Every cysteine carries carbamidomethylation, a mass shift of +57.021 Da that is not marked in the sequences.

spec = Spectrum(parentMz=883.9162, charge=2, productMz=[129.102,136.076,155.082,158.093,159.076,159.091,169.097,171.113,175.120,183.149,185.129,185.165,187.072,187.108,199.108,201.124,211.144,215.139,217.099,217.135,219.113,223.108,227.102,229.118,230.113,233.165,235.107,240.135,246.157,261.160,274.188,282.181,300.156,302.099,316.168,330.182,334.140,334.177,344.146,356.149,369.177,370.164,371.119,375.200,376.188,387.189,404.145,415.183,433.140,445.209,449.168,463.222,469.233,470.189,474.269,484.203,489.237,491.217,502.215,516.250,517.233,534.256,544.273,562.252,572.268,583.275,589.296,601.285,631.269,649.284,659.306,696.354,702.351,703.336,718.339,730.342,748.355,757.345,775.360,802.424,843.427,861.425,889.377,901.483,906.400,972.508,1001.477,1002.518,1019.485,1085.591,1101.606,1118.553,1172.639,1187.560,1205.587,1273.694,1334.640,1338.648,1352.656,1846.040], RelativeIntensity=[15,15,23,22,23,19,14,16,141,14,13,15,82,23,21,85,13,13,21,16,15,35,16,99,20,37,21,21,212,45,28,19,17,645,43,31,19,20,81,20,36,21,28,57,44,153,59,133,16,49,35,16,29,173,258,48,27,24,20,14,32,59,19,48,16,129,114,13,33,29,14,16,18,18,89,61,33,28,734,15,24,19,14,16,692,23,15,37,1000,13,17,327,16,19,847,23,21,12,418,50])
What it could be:
1. ADDLFSVLMGEDVEAR 99%
Monoisotopic mass: 1765.8193 Da; Share of listed intensity explained: 82%; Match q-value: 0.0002; Taxon: Streptomyces rimosus; Residues whose order the peaks leave open: A1-D2
Matched peaks: [(158.093, "y1-NH3"), (159.076, "a2"), (169.097, "SV-H2O internal"), (175.120, "y1"), (187.072, "b2"), (187.108, "SV internal"), (201.124, "DL-CO internal"), (217.099, "FS-H2O internal"), (229.118, "DL internal"), (233.165, "LF-CO internal"), (235.107, "FS internal"), (246.157, "y2"), (261.160, "LF internal"), (300.156, "VEA internal"), (302.099, "b3"), (316.168, "FSV-H2O internal"), (334.177, "FSV internal"), (344.146, "DDL internal"), (375.200, "y3"), (376.188, "DLF internal"), (387.189, "a4"), (415.183, "b4"), (433.140, "MGED internal"), (463.222, "DLFS internal"), (474.269, "y4"), (491.217, "DDLF internal"), (534.256, "a5"), (562.252, "b5"), (572.268, "y5-NH3"), (589.296, "y5"), (631.269, "b6-H2O"), (649.284, "b6"), (718.339, "y6"), (730.342, "b7-H2O"), (748.355, "b7"), (757.345, "y7-H2O"), (775.360, "y7"), (843.427, "b8-H2O"), (889.377, "y8-NH3"), (906.400, "y8"), (1001.477, "y9-H2O"), (1019.485, "y9"), (1118.553, "y10"), (1205.587, "y11"), (1334.640, "y12-H2O"), (1352.656, "y12")]

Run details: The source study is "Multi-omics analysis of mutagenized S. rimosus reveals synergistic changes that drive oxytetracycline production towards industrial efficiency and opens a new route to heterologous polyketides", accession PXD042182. Material from Streptomyces rimosus subsp. rimosus was analysed. Sample conditions: material: cells. Proteins were proteolysed with trypsin. The spectra were recorded on Q Exactive HF. Multiply charged fragments may be listed at their singly charged m/z, since the data were charge-deconvoluted.